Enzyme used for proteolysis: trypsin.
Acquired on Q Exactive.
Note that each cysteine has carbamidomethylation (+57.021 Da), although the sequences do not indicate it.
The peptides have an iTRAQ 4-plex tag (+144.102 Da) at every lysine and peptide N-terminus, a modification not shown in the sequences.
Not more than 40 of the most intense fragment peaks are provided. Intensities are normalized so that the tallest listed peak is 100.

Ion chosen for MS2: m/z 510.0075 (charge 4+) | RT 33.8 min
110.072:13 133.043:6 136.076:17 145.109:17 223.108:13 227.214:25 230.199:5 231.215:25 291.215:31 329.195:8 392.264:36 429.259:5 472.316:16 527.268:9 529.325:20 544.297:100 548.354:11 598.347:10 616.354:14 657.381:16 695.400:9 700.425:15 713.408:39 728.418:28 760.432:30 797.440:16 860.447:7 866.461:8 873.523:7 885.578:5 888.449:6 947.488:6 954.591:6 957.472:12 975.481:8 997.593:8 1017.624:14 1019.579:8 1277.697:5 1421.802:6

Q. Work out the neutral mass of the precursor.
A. Result 2036.001 Da; calc: (m/z − 1.00728) × 4.

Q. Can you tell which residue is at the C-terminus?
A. K = lysine.

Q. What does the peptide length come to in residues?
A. Its length is 16 residues.

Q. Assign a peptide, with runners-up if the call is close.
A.
1) RAGDLACSYADPSHTK (confident)

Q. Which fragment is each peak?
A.
110.07	imm. H
133.04	imm. C(cam)
136.08	imm. Y
145.11	intact tag
291.22	y1
329.20	b5++
392.26	y2
527.27	b4-NH3
529.33	y3
544.30	b4
598.35	y4-H2O
616.35	y4
657.38	b5
695.40	y5-H2O
700.43	a6
713.41	y5
728.42	b6
888.45	b7
947.49	a8
957.47	b8-H2O
975.48	b8

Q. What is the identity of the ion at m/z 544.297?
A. The signal at m/z 544.297 corresponds to b4, namely the first 4 residues (RAGD), charge 1+.

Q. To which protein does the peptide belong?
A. UDP-glucose 4-epimerase (galE, Q05026), residues 292 to 307; the same sequence is also encoded elsewhere (other genes: 1).